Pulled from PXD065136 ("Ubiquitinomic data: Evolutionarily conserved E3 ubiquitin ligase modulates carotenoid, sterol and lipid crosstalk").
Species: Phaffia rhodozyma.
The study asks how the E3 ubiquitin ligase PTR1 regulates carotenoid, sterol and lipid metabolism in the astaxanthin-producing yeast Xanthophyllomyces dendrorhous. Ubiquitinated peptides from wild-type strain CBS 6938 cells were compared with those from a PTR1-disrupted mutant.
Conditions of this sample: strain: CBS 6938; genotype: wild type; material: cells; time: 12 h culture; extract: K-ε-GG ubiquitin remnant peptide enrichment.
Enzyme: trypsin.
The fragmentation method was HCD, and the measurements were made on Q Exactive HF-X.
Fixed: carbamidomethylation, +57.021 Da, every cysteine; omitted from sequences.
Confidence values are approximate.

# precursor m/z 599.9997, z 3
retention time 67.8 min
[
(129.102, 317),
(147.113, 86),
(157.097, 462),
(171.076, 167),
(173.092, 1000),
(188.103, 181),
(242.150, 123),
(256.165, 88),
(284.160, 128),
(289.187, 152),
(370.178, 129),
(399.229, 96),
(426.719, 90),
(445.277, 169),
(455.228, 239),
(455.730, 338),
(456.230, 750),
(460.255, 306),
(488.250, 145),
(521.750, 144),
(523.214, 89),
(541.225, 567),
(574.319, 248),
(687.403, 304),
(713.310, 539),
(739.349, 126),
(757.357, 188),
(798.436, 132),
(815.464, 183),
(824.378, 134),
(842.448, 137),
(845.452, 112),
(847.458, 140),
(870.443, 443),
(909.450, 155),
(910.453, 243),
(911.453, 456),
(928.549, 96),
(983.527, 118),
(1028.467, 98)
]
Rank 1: NSRPNTSLLQIEGVAAK
Assignment confidence: 0.99
Error: +1.6 ppm
Share of listed intensity explained: 33%
Bonds covered: 8 of 16
Neutral mass: 1796.977 Da
Order taken from the database: N1-S7, G13-V14
Peak annotations:
870.443 → b8
129.102 → y1-H2O
687.403 → y7
574.319 → y6
757.357 → b7
815.464 → y8
445.277 → y5
289.187 → y3
842.448 → a8
798.436 → y8-NH3
370.178 → b7-H2O²⁺
739.349 → b7-H2O
242.150 → internal-VAA
983.527 → b9
399.229 → y8-H2O²⁺
928.549 → y9
426.719 → b8-H2O²⁺
147.113 → y1